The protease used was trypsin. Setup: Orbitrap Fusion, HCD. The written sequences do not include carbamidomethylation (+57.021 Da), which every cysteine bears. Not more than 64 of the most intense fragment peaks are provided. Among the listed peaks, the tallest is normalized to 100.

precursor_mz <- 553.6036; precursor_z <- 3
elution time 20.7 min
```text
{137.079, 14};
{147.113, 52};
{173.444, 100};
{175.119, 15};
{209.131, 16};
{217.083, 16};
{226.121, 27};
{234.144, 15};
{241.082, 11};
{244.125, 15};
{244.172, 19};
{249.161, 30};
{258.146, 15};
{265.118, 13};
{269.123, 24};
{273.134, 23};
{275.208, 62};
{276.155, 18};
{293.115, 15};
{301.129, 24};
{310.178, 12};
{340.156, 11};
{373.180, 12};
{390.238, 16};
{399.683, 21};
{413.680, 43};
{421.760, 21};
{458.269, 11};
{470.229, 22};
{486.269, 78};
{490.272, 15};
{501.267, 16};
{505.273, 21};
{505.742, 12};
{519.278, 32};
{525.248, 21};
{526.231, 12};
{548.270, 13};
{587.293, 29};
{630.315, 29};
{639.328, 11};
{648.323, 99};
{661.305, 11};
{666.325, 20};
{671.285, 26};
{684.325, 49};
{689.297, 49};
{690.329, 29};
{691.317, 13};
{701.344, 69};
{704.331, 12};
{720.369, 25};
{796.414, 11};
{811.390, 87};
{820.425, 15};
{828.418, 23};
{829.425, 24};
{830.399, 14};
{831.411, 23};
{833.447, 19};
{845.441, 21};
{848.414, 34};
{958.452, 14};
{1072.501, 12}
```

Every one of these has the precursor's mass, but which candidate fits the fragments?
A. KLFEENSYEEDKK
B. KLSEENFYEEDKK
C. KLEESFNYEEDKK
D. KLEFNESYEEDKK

B fits best. b and y ions with a match: 7 for A, 12 for B, 9 for C and 7 for D.

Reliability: confident, 99%
Peak assignments: {"648.323": "y5", "811.390": "y6", "701.344": "b6", "275.208": "y2", "147.113": "y1", "684.325": "b6-NH3", "848.414": "b7", "519.278": "y4", "587.293": "b5", "630.315": "y5-H2O", "390.238": "y3", "501.267": "y4-H2O", "820.425": "a7", "830.399": "b7-H2O", "958.452": "y7", "1072.501": "y8", "458.269": "b4"}